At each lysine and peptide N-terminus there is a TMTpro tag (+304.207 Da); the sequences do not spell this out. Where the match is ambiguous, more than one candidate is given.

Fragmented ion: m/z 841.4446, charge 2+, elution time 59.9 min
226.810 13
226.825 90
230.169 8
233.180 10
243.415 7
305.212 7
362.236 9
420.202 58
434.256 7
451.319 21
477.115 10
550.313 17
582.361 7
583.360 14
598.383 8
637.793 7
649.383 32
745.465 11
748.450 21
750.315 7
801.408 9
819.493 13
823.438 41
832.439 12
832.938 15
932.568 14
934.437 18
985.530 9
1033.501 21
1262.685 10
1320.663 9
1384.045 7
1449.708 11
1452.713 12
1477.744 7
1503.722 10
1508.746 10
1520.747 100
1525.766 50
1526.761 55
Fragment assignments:
y3	420.202
y6	750.315
y8	934.437
y9	1033.501
y12	1320.663
b1	362.236
b3	550.313
b4	649.383
b5	748.450
b6	819.493
b7	932.568
b10	1262.685
prec-H2O^2+	832.439
prec-NH3^2+	832.938
whole tag	305.212
Suggested sequence: GSTVVAITNDMNR
Assignment confidence: 99%
PTMs: only the fixed ones
Formula: C63[13C]7H121N19[15N]2O24S
Theoretical neutral mass: 1680.8790 Da
Error: -2.6 ppm
Explained intensity: 33%
Bond coverage: 7 of 12
Source protein: ABC transporter, ATP-binding protein (Bd3807, Q6MGW2)
Protein positions: 190-202
Protein's organism: Bdellovibrio bacteriovorus
Observed mass: 1680.875 Da
Residues whose order the peaks leave open: S2-T3, T8-D10, M11-R13

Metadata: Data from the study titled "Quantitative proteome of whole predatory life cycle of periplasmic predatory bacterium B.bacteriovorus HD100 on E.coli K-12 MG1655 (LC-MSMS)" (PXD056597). The sample was prepared from Bdellovibrio bacteriovorus HD100. Recorded for this sample: strain: HD100 and K-12 MG1655; material: cell pellet; genotype: wild type; medium: Ca/HEPES buffer. Proteins were digested with trypsin. Which instrument? Orbitrap Fusion Lumos.